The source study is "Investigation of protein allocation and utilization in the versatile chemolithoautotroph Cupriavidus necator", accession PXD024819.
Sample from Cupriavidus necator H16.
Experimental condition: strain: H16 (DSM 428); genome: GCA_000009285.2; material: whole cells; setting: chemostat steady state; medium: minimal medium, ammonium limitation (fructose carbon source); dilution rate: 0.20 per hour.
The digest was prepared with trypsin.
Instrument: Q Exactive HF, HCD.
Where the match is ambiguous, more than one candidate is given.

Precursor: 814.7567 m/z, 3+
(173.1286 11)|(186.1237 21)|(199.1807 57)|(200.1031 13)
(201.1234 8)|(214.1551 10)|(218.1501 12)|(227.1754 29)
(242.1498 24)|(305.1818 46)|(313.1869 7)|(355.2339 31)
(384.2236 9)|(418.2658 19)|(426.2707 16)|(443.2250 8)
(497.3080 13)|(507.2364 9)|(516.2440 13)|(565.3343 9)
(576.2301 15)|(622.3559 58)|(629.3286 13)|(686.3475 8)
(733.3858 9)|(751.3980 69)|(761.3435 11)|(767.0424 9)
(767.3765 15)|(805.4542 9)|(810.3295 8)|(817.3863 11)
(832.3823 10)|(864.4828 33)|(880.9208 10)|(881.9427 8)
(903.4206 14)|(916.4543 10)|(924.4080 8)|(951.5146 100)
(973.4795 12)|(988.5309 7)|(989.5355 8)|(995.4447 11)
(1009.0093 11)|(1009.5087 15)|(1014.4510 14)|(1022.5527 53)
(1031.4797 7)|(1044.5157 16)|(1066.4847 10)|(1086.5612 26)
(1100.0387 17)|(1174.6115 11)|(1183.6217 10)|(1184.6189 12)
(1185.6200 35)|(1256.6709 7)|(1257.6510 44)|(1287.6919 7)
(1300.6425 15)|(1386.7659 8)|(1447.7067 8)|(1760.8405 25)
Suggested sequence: LLQAAGKPSEFDYASIEGFISAK, probability 99%
Error: +0.2 ppm
Bonds covered: 17 of 22
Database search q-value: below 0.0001
Protein match: ABC transporter permease (H16_A3293, Q0K6K4)
Taxon: Cupriavidus necator
Ion assignments: 218.1501: y2 | 305.1818: y3 | 418.2658: y4 | 565.3343: y5 | 622.3559: y6 | 751.3980: y7 | 864.4828: y8 | 951.5146: y9 | 1022.5527: y10 | 1185.6200: y11 | 1300.6425: y12 | 1447.7067: y13 | 1760.8405: y16 | 880.9208: y16++ | 973.4795: y18++ | 1044.5157: y20++ | 227.1754: b2 | 355.2339: b3 | 426.2707: b4 | 497.3080: b5 | 1257.6510: b12 | 629.3286: b12++ | 201.1234: y2-NH3 | 733.3858: y7-H2O | 1100.0387: y21-NH3++ | 199.1807: a2 | 186.1237: internal GK | 200.1031: internal QA | 214.1551: internal LQ-CO | 242.1498: internal LQ | 313.1869: internal LQA | 384.2236: internal LQAA | 576.2301: internal PSEFD
Apparently also in the isolation window: TGAAAAVGLVMPELDGR, charge 2, m/z 814.43; its peaks: 443.2250: b6 | 686.3475: y6 | 817.3863: y7 | 916.4543: y8 | 1086.5612: y10 | 1256.6709: y12